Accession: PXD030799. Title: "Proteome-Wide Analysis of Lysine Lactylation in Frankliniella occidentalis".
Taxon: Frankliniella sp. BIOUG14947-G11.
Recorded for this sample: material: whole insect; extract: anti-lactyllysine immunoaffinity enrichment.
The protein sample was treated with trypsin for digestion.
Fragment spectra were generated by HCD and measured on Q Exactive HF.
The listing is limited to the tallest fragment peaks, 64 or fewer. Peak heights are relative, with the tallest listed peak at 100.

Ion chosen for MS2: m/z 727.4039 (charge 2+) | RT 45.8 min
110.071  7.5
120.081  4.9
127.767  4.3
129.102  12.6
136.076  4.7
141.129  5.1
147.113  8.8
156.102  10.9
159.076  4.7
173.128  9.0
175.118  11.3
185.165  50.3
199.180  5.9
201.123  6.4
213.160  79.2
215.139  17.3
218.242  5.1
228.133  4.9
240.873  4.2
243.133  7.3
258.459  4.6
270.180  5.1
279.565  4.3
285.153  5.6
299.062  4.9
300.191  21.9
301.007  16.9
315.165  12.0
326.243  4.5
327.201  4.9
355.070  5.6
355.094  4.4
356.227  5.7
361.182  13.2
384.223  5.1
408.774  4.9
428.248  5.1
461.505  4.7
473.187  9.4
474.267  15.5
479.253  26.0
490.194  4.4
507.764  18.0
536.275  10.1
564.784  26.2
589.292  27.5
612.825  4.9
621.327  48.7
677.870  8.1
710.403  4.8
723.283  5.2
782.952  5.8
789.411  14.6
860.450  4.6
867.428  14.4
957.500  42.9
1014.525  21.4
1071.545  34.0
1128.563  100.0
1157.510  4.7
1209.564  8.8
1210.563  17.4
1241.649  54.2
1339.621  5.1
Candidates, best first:
  VLLGGGPAK[+72.0211]DLGER, 80%
  none of these, 20%
Annotation:
175.118	y1
185.165	a2
213.160	b2
228.133	internal LGG
285.153	internal LGGG
326.243	b3
361.182	y3
474.267	y4
479.253	y8^2+
507.764	y9^2+
536.275	y10^2+
564.784	y11^2+
589.292	y5
621.327	y12^2+
677.870	y13^2+
789.411	y6
860.450	y7
957.500	y8
1014.525	y9
1071.545	y10
1128.563	y11
1241.649	y12